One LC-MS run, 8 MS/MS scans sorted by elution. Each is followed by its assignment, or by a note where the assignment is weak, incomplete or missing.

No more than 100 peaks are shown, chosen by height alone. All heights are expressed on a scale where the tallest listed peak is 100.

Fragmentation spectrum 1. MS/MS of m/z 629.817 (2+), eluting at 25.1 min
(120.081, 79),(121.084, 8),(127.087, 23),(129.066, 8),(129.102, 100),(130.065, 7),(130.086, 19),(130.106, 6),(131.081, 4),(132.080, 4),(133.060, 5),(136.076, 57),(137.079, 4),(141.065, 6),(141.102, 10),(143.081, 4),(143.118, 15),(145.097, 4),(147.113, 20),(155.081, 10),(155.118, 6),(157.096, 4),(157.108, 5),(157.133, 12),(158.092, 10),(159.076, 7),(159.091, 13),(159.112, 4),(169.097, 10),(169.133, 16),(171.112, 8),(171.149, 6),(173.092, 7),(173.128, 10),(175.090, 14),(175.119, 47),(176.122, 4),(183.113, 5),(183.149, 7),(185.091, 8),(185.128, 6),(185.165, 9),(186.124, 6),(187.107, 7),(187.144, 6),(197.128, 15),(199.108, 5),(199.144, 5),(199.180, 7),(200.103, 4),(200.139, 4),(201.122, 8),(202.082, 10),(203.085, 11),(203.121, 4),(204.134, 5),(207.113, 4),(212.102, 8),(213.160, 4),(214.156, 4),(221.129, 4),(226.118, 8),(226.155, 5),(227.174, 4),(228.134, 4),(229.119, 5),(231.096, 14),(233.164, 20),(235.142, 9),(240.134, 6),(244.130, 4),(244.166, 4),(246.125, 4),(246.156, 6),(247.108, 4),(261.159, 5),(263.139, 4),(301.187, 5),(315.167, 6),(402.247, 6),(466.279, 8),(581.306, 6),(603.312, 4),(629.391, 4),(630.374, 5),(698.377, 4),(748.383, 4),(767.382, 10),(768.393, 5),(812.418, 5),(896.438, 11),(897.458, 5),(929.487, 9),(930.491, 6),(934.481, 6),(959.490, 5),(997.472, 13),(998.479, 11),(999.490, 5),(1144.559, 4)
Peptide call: IFTEWDKYR via the M+1 peak
How sure: 0.90
Lower-ranked matches: nothing close
Calculated monoisotopic mass: 1256.6190 Da | Explained intensity: 33%
Peak assignments: 175.119 = y1 +R, 466.279 = y3 +KY, 581.306 = y4 +D, 767.382 = y5 +W, 896.438 = y6 +E, 997.472 = y7 +T, 1144.559 = y8 +F, 261.159 = b2 +IF, 157.108 = y1-H2O, 158.092 = y1-NH3, 233.164 = a2, 120.081 = Imm-F, 136.076 = Imm-Y, 159.091 = Imm-W, 121.084 = Imm-F 13C, 137.079 = Imm-Y 13C, 176.122 = y1 13C, 998.479 = y7 13C, 999.490 = y7 13C2

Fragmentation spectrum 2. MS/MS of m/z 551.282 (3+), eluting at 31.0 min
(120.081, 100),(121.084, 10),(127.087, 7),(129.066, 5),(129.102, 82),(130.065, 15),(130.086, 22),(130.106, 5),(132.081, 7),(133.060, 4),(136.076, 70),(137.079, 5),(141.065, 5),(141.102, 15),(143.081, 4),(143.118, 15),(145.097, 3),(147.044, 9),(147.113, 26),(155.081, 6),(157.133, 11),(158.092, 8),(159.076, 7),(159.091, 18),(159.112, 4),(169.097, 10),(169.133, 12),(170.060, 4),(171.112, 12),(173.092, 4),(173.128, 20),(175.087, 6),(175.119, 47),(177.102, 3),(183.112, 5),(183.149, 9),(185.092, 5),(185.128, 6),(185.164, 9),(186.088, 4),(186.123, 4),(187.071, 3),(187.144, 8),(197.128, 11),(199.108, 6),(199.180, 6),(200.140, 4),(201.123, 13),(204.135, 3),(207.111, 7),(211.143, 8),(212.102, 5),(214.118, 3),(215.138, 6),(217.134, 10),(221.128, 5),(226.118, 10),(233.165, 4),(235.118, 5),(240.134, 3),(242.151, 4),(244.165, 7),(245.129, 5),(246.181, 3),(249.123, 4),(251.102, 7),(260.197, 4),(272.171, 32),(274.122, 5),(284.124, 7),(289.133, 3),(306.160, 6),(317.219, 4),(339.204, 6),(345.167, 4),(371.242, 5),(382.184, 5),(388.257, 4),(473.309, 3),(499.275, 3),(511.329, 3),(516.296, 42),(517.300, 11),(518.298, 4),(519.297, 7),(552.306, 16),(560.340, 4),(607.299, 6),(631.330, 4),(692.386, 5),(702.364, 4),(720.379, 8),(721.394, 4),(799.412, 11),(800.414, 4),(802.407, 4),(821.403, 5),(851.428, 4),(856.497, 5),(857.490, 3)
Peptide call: FPHPQLMPADPIMR via the M+2 peak
How sure: 0.99
Lower-ranked matches: nothing close
Calculated monoisotopic mass: 1648.8218 Da | Explained intensity: 31%
Peak assignments: 175.119 = y1 +R, 306.160 = y2 +M, 516.296 = y4 +PI, 631.330 = y5 +D, 702.364 = y6 +A, 799.412 = y7 +P, 245.129 = b2 +FP, 382.184 = b3 +H, 607.299 = b5 +PQ, 720.379 = b6 +L, 851.428 = b7 +M, 158.092 = y1-NH3, 289.133 = y2-NH3, 499.275 = y4-NH3, 217.134 = a2, 692.386 = a6, 284.124 = internal-PAD, 339.204 = internal-PQL, 120.081 = Imm-F, 121.084 = Imm-F 13C, 517.300 = y4 13C, 518.298 = y4 13C2, 800.414 = y7 13C

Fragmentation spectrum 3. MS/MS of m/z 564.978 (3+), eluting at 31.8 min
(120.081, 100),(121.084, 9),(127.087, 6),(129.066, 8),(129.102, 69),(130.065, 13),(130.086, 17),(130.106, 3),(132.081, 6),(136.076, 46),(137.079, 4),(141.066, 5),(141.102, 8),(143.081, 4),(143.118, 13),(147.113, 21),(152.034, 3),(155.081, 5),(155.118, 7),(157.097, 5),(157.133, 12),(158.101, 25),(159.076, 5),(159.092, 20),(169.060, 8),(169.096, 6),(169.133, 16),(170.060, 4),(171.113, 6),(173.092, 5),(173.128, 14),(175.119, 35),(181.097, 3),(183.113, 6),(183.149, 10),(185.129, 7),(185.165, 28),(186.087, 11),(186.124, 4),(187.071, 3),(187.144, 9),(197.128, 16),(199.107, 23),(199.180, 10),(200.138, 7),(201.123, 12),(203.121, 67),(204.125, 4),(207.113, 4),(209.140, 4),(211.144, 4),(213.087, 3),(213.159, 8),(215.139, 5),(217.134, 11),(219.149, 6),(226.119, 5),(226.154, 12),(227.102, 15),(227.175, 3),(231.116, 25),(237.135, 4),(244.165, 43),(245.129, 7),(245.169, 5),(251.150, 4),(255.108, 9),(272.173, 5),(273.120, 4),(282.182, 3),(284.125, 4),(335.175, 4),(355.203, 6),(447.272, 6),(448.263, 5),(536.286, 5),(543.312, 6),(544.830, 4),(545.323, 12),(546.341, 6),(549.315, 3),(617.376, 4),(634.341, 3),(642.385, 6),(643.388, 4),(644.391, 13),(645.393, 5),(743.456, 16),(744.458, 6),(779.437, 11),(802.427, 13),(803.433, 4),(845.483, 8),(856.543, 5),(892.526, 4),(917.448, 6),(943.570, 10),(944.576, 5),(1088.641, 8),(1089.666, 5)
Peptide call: MVFPEPVIHVAVEPK via the M+1 peak
How sure: 0.99
Lower-ranked matches: nothing close
Calculated monoisotopic mass: 1690.9116 Da | Explained intensity: 40%
Peak assignments: 147.113 = y1 +K, 244.165 = y2 +P, 543.312 = y5 +AVE, 642.385 = y6 +V, 779.437 = y7 +H, 892.526 = y8 +I, 1088.641 = y10 +PV, 544.830 = y10 2+, 231.116 = b2 +MV, 129.102 = y1-H2O, 130.086 = y1-NH3, 226.154 = y2-H2O, 355.203 = y3-H2O, 203.121 = a2, 447.272 = internal-PVIH, 546.341 = internal-PVIHV, 617.376 = internal-PVIHVA, 120.081 = Imm-F, 121.084 = Imm-F 13C, 130.106 = y1-H2O 13C, 204.125 = a2 13C, 245.169 = y2 13C, 643.388 = y6 13C

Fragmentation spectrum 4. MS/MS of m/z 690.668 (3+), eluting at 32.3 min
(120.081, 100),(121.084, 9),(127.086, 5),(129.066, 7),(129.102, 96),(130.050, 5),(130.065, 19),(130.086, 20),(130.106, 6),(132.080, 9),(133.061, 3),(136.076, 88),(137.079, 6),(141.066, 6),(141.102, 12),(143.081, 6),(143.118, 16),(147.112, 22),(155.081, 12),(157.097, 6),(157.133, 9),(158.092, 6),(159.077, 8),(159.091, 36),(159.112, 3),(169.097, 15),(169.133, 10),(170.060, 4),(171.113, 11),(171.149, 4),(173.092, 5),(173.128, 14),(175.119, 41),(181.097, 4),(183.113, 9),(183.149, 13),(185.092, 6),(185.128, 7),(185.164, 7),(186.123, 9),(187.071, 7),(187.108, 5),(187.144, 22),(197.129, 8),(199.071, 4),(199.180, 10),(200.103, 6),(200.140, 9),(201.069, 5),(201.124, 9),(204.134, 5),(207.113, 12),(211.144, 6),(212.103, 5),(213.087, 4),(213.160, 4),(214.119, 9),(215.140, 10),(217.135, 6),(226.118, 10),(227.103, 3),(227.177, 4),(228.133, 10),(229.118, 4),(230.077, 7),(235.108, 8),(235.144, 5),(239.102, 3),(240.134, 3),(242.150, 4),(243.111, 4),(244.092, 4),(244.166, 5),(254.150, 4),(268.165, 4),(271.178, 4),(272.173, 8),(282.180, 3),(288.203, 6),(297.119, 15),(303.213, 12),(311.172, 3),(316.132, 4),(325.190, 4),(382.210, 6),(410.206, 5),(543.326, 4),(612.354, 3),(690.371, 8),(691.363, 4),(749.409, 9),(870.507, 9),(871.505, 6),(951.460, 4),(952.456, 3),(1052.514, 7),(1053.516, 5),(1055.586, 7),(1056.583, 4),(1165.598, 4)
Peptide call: MNDAGAVMLLTSDGQFRGGK via the M+2 peak
How sure: 0.35
Lower-ranked matches: MN(deam)DAGAVMLLTSDGQFRGGK via the M+1 peak (0.20)
Deamidation and a 13C precursor both add about 1 Da.
Peak assignments (top candidate): 147.112 = y1 +K, 204.134 = y2 +G, 749.409 = y7, 951.460 = y9 +SD, 1052.514 = y10 +T, 1165.598 = y11 +L, 129.102 = y1-H2O, 130.086 = y1-NH3, 186.123 = y2-H2O, 187.108 = y2-NH3, 120.081 = Imm-F, 121.084 = Imm-F 13C, 952.456 = y9 13C, 1053.516 = y10 13C

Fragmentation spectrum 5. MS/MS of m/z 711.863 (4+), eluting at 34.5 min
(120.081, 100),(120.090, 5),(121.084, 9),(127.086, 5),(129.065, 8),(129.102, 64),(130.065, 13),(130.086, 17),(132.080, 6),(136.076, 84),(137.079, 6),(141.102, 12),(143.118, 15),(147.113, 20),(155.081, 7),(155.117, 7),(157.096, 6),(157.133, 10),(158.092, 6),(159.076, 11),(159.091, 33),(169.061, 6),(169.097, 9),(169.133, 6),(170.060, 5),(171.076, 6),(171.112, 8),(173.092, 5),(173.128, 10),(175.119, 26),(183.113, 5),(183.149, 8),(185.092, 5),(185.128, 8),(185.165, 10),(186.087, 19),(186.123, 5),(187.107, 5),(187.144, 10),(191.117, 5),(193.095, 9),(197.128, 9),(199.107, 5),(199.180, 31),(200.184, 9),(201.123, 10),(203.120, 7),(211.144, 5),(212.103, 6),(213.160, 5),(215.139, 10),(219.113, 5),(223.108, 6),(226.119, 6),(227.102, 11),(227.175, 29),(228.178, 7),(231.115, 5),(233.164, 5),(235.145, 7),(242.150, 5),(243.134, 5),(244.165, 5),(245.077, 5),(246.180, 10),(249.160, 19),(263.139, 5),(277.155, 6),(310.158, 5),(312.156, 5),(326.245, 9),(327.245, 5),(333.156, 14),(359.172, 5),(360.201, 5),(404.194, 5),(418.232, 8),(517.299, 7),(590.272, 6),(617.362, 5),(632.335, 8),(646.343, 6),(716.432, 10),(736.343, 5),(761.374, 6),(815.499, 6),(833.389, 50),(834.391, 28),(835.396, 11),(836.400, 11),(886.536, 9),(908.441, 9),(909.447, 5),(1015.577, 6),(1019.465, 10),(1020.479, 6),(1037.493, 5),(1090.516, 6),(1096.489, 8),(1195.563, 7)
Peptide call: YLPEVGKSKYDGVTGVIEFDEVGDVK via the M+1 peak
How sure: 0.90
Lower-ranked matches: nothing close
Calculated monoisotopic mass: 2842.4277 Da | Explained intensity: 34%
Peak assignments: 147.113 = y1 +K, 246.180 = y2 +V, 418.232 = y4 +GD, 517.299 = y5 +V, 646.343 = y6 +E, 761.374 = y7 +D, 908.441 = y8 +F, 1037.493 = y9 +E, 277.155 = b2 +YL, 129.102 = y1-H2O, 130.086 = y1-NH3, 1019.465 = y9-H2O, 249.160 = a2, 120.081 = Imm-F, 136.076 = Imm-Y, 121.084 = Imm-F 13C, 137.079 = Imm-Y 13C, 909.447 = y8 13C

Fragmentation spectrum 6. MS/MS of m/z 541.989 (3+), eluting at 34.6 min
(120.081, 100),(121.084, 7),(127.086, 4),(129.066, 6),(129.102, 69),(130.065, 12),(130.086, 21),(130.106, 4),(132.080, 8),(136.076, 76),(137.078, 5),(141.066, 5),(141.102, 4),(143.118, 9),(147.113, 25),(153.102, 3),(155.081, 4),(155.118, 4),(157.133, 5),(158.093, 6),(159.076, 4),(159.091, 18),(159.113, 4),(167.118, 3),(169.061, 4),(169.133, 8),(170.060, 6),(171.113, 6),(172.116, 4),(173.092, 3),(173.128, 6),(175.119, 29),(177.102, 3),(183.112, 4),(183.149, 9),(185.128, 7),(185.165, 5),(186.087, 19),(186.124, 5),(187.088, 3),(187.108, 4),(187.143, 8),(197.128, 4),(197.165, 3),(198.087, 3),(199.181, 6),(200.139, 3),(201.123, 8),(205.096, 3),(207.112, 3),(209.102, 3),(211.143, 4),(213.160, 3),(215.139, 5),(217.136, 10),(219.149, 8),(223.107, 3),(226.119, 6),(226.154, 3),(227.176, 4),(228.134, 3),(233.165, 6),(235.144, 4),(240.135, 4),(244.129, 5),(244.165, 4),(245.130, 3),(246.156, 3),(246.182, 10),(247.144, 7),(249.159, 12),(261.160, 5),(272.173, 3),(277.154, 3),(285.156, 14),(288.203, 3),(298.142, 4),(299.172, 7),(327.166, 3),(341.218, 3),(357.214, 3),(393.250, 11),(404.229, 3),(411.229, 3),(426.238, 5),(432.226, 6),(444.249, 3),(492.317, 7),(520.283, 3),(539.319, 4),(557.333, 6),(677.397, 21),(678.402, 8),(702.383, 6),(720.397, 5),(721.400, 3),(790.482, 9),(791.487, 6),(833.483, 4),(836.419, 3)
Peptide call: YLKDVTLLGQVFVK via the M+1 peak
How sure: 0.99
Lower-ranked matches: nothing close
Calculated monoisotopic mass: 1621.9443 Da | Explained intensity: 53%
Peak assignments: 147.113 = y1 +K, 246.182 = y2 +V, 393.250 = y3 +F, 197.128 = y3 2+, 492.317 = y4 +V, 677.397 = y6 +GQ, 790.482 = y7 +L, 277.154 = b2 +YL, 520.283 = b4 +KD, 720.397 = b6 +VT, 833.483 = b7 +L, 129.102 = y1-H2O, 130.086 = y1-NH3, 702.383 = b6-H2O, 249.159 = a2, 285.156 = internal-GQV, 299.172 = internal-LGQ, 357.214 = internal-LKD, 432.226 = internal-GQVF, 120.081 = Imm-F, 136.076 = Imm-Y, 121.084 = Imm-F 13C, 130.106 = y1-H2O 13C, 137.078 = Imm-Y 13C, 678.402 = y6 13C, 721.400 = b6 13C, 791.487 = y7 13C

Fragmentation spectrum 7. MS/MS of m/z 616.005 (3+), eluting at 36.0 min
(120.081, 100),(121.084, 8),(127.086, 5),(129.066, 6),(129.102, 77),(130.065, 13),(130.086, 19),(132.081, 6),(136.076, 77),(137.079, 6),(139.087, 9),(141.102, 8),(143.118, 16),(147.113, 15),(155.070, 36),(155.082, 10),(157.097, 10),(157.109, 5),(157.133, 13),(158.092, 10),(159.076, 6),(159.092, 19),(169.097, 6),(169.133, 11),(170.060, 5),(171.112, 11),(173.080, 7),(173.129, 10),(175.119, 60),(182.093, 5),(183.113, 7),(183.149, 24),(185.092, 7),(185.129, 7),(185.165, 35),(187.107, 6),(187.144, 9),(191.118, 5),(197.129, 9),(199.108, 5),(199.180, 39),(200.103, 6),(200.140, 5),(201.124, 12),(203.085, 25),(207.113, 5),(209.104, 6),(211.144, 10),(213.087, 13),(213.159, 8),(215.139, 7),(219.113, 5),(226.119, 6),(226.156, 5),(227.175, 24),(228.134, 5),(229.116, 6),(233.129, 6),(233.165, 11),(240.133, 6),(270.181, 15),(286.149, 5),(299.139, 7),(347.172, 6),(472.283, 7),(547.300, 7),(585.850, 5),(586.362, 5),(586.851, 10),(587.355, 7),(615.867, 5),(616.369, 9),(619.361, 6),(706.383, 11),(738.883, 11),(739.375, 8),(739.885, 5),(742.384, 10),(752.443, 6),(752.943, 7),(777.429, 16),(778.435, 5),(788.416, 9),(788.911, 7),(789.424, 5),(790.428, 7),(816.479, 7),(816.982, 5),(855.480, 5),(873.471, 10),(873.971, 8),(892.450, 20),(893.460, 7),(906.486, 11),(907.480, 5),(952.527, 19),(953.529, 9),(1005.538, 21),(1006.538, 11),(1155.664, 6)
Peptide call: VGLVGWRGMVGSVLMQR via the M+1 peak
How sure: 0.99
Lower-ranked matches: nothing close
Calculated monoisotopic mass: 1843.9913 Da | Explained intensity: 21%
Peak assignments: 175.119 = y1 +R, 547.300 = y4 +LMQ, 790.428 = y7 +GSV, 738.883 = y13 2+, 788.416 = y14 2+ +V, 873.471 = y16 2+ +GL, 157.097 = b2 +VG, 270.181 = b3 +L, 157.109 = y1-H2O, 158.092 = y1-NH3, 286.149 = y2-NH3, 139.087 = b2-H2O, 129.102 = a2, 159.092 = Imm-W, 788.911 = y14 2+ 13C, 873.971 = y16 2+ 13C

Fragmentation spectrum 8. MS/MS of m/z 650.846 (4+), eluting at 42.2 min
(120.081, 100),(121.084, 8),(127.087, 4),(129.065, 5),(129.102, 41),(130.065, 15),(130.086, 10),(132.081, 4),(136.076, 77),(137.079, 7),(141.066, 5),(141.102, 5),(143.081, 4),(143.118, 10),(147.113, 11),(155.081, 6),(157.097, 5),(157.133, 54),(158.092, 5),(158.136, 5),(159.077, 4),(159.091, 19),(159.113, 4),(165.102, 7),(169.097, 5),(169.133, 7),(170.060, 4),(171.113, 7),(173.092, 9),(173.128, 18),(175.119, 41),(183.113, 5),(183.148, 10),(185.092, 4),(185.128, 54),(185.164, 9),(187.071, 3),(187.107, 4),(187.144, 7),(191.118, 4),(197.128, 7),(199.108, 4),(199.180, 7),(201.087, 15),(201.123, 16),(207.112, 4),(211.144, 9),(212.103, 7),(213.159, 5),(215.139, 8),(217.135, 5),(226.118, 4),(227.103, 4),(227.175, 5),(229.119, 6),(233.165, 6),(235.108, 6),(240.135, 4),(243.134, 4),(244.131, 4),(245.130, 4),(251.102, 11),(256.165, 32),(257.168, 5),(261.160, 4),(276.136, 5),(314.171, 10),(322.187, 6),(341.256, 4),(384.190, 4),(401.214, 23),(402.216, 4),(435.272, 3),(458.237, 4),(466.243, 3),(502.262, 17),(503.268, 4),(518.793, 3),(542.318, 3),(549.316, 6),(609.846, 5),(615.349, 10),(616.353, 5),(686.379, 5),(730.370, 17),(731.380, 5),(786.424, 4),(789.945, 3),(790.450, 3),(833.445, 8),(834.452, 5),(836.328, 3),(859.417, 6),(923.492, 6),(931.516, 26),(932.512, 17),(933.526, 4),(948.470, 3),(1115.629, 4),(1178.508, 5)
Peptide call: ARLNVMTHLLSLIDYEDLTPER via the M+1 peak
How sure: 0.90
Lower-ranked matches: nothing close
Calculated monoisotopic mass: 2598.3476 Da | Explained intensity: 24%
Peak assignments: 175.119 = y1 +R, 401.214 = y3 +PE, 502.262 = y4 +T, 615.349 = y5 +L, 730.370 = y6 +D, 859.417 = y7 +E, 786.424 = b7, 923.492 = b8 +H, 518.793 = b9 2+ +L, 158.092 = y1-NH3, 384.190 = y3-NH3, 609.846 = b11-H2O 2+, 136.076 = Imm-Y, 137.079 = Imm-Y 13C, 402.216 = y3 13C, 503.268 = y4 13C, 616.353 = y5 13C, 731.380 = y6 13C

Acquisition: Recorded for this sample: organism: polyphosphate accumulating organism enrichment (Ca. Accumulibacter, Dechloromonas); material: extracellular polymeric substances of enrichment biomass; treatment: 13C-acetate labelling; medium: mineral medium with acetate and yeast extract; setting: anaerobic-aerobic sequencing batch reactor, end of aerobic phase; extract: alkaline EPS extraction (0.1 M NaOH, 80 °C). For digestion, trypsin was used. Spectra were recorded on Q Exactive using HCD fragmentation.